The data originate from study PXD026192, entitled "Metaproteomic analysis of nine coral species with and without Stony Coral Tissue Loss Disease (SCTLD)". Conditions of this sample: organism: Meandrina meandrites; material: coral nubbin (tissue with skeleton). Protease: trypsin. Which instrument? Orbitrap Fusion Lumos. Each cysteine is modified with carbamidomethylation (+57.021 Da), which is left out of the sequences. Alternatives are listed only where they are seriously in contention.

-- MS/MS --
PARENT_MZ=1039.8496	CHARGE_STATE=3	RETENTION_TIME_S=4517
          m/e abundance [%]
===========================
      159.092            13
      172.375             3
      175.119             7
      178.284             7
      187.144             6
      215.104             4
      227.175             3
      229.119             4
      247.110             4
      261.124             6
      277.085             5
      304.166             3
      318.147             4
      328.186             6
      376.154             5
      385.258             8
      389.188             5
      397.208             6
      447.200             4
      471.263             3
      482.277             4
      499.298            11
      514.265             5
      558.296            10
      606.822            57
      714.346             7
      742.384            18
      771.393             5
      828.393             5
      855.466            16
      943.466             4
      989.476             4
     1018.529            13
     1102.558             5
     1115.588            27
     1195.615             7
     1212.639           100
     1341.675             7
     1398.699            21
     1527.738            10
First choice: VDIWSLGIM(+15.99)AIEM(+15.99)VEGEPPYLNENPLR (99%)
Calculated monoisotopic mass: 3116.5199 Da
Cleavages seen: 15 of 26
Neutral mass: 3116.527 Da
Stretches of unproven order: V1-D2, S5-A10, I11-V14, N22-E23, P25-L26
Annotated peaks: 159.092 [imm W], 175.119 [y1], 215.104 [b2], 229.119 [int DI], 247.110 [int M(+15.99)V], 261.124 [int PY], 277.085 [int EM(+15.99)], 318.147 [int GIM(+15.99)], 328.186 [b3], 376.154 [int EM(+15.99)V], 385.258 [y3], 471.263 [int PPYL], 482.277 [y4-17], 499.298 [y4], 514.265 [b4], 558.296 [y9^2], 606.822 [y10^2], 714.346 [int PPYLNE], 742.384 [y6], 855.466 [y7], 1018.529 [y8], 1102.558 [b10], 1115.588 [y9], 1195.615 [y10-17], 1212.639 [y10], 1341.675 [y11], 1398.699 [y12], 1527.738 [y13]